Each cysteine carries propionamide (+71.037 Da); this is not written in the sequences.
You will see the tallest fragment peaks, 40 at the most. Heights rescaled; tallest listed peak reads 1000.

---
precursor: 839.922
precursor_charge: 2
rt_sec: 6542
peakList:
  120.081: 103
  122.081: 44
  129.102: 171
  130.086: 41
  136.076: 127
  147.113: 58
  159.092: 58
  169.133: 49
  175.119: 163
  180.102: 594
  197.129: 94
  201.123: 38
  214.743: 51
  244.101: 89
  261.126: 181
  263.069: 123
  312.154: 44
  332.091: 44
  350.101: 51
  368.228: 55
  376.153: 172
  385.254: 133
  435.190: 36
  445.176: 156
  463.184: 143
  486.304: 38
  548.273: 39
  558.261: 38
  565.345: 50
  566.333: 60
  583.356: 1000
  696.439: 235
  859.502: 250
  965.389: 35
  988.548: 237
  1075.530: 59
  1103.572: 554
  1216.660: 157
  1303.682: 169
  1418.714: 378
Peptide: LM(+15.99)DSIDEYIPTPIR [99%]
Calculated mass: 1677.8284 Da; Share of listed intensity explained: 78%; Bonds covered: 11 of 13; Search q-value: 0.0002; Protein: Elongation factor Tu, chloroplastic (tufA, R9ZS77); Location: 201-214; Measured neutral mass: 1677.829 Da
Peak assignments: 136.076 (imm Y) | 175.119 (y1) | 197.129 (b2-64) | 201.123 (int(SI)) | 261.126 (b2) | 263.069 (int(M(+15.99)D)) | 312.154 (b3-64) | 332.091 (int(M(+15.99)DS-18)) | 350.101 (int(M(+15.99)DS)) | 368.228 (y3-17) | 376.153 (b3) | 385.254 (y3) | 435.190 (a4) | 445.176 (b4-18) | 463.184 (b4) | 486.304 (y4) | 558.261 (b5-18) | 565.345 (y5-18) | 566.333 (y5-17) | 583.356 (y5) | 696.439 (y6) | 859.502 (y7) | 965.389 (b8-18) | 988.548 (y8) | 1103.572 (y9) | 1216.660 (y10) | 1303.682 (y11) | 1418.714 (y12)

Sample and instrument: Viral lysates: SDS lysis, SDS-PAGE and in-gel trypsin digestion, 60 min gradient. Cells: SDS lysis, bead beating and sonication, S-Trap in-solution trypsin digestion, 120 min gradient. Nano-LC-MS/MS on Q Exactive Plus or HF, positive mode, data-dependent HCD. Sample conditions: method: Q Exactive HF. Protein digestion was performed with trypsin. Fragmentation | HCD.